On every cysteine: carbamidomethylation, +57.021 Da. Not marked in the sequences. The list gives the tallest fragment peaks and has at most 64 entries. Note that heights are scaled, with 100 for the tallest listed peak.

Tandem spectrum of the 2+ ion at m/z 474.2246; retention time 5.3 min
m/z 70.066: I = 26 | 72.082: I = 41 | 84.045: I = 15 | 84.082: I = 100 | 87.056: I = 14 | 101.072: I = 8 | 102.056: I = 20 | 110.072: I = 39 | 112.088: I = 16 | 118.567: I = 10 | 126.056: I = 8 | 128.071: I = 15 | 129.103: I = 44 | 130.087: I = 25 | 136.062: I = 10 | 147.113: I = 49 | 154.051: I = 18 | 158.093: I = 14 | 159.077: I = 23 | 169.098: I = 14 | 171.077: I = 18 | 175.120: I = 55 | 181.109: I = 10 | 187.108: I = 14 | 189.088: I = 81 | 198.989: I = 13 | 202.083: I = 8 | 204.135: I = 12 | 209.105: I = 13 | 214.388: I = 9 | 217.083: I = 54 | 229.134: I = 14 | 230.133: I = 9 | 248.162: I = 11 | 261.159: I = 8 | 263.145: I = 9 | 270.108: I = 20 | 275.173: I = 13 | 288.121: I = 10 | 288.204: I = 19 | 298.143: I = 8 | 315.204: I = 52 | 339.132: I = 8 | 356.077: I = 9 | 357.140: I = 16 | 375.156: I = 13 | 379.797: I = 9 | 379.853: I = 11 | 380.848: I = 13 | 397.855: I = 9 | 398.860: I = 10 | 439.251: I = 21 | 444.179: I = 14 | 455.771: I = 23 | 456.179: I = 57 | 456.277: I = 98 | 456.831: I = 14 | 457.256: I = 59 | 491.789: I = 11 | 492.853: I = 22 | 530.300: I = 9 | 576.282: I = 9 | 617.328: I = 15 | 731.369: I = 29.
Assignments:
147.113 → y1
315.204 → y3
530.300 → y5
617.328 → y6
731.369 → y7
217.083 → b2
129.103 → y1-H2O
130.087 → y1-NH3
189.088 → a2
70.066 → immonium P
84.045 → immonium E-H2O
84.082 → immonium K-NH3
87.056 → immonium N
101.072 → immonium Q
102.056 → immonium E
Possible peptides:
1. SENSSQPAK, probability 99%
Mods: none | Precursor error: -1.0 ppm | Share of listed intensity explained: 37% | Backbone bonds with an ion: 5 of 8 | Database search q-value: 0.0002 | Protein match: 28S rRNA (cytosine(4447)-C(5))-methyltransferase (NOP2, P46087)

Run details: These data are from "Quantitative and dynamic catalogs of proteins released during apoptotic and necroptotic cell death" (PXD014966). Taxon: Homo sapiens. Urea denaturation and sonication, DTT reduction, iodoacetamide alkylation, LysC/trypsin overnight digestion, C18 StageTip cleanup; label-free LC-MS/MS on Orbitrap instruments. Recorded for this sample: time: 7 h; method: label-free. The enzyme used for digestion was trypsin. Peptide fragmentation: HCD.